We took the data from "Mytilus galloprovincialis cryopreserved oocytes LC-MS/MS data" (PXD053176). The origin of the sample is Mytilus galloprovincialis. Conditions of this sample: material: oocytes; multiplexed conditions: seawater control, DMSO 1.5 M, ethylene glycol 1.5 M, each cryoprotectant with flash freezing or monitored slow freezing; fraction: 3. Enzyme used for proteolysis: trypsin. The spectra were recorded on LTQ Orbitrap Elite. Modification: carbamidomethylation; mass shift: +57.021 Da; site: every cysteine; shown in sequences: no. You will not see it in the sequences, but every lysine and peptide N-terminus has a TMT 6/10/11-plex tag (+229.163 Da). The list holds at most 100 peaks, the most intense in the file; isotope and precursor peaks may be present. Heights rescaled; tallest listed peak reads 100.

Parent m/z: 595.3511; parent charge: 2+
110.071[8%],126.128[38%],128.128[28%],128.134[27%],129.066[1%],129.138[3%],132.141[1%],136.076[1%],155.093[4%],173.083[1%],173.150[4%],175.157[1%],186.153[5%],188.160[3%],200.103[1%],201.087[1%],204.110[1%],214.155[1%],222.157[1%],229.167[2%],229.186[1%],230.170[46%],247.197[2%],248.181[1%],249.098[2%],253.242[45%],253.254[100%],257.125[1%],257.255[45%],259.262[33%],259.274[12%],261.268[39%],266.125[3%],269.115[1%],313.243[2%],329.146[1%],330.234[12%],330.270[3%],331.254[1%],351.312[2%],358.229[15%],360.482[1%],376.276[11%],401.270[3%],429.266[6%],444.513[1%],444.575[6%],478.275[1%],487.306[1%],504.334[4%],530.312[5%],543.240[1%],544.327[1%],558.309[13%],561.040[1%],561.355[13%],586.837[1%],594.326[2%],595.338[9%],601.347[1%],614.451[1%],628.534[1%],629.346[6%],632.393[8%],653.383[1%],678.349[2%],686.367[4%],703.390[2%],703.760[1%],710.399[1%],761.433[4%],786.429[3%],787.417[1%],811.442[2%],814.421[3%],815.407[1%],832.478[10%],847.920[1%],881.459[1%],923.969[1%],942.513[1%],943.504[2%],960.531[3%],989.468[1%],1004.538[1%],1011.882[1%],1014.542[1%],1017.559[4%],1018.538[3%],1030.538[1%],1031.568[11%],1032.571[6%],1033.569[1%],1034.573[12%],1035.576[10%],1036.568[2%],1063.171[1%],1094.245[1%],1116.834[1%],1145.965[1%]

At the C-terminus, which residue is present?
That is lysine (K).

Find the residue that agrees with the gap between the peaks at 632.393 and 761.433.
Spacing 129.040 -> glutamate (E), residue mass 129.043.

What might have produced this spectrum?
QAEAGQK 99%

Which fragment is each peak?
y1 376.28; y2 504.33; y3 561.36; y4 632.39; y5 761.43; y6 832.48; b1 358.23; b2 429.27; b3 558.31; b4 629.35; b5 686.37; b6 814.42; y2-NH3 487.31; y3-NH3 544.33; a1 330.23; a2 401.27; a3 530.31; a4 601.35; a6 786.43; precursor-NH3++ 586.84; int AGQ 257.13; int AEAG 329.15; tag ion 230.17; reporter ion 126.13; reporter ion 128.13; reporter ion 128.13; reporter ion 129.14